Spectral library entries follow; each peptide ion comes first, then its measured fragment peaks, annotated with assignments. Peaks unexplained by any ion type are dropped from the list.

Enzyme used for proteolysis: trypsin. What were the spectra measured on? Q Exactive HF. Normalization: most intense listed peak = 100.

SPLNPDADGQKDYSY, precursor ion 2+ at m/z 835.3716
157.097:100.0 a2
185.092:98.9 b2
280.166:89.3 b3-H2O
136.076:78.5 Y immonium
298.175:61.1 b3
412.218:55.2 b4
325.187:53.6 internal-PLN
398.167:34.2 internal-NPDA
675.295:30.4 y5
269.115:27.2 y2
251.102:24.7 y2-H2O
182.081:21.7 y1
1258.523:20.7 y11
395.192:20.4 b4-NH3
509.269:15.5 b5
977.432:14.8 b10-H2O
ID confidence: 99%